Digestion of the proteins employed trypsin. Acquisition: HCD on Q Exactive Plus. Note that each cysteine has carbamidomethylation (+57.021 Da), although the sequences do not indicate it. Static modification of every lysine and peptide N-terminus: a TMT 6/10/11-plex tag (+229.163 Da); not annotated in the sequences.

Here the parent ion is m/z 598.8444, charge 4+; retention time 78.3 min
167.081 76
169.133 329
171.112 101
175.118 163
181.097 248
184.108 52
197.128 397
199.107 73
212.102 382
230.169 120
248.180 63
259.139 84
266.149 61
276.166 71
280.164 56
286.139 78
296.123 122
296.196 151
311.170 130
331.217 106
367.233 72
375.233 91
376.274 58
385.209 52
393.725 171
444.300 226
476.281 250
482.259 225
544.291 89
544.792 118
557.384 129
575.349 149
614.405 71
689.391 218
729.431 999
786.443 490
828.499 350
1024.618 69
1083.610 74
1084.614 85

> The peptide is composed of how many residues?
21 residues.

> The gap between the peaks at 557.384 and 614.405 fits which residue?
The distance between the peaks is 57.021, which fits the residue mass of glycine (G), 57.021.

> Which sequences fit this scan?
  TLLGDVPVVADPTVPNVTVTR (99%)

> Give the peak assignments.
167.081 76 none
169.133 329 internal-VP-CO
171.112 101 internal-LG
175.118 163 y1
181.097 248 internal-PT-H2O
184.108 52 internal-PN-CO
197.128 397 internal-VP
199.107 73 internal-PT
212.102 382 internal-PN
230.169 120 intact tag
248.180 63 none
259.139 84 y2-NH3
266.149 61 none
276.166 71 y2
280.164 56 none
286.139 78 internal-LGD
296.123 122 none
296.196 151 internal-VPV
311.170 130 internal-VPN
331.217 106 b1
367.233 72 internal-PVVA
375.233 91 y3
376.274 58 none
385.209 52 y7-NH3^2
393.725 171 y7^2
444.300 226 b2
476.281 250 y4
482.259 225 internal-PVVAD
544.291 89 none
544.792 118 none
557.384 129 b3
575.349 149 y5
614.405 71 b4
689.391 218 y6
729.431 999 b5
786.443 490 y7
828.499 350 b6
1024.618 69 b8
1083.610 74 y10
1084.614 85 y10+i

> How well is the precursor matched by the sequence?
Expected m/z 598.8467; deviation -3.8 ppm.

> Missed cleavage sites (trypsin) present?
None were missed.

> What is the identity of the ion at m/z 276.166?
The ion y2 gives the peak at m/z 276.166; it corresponds to the last 2 residues (TR), charge 1+.

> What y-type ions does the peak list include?
y1, y2, y3, y4, y5, y6, y7 and y10.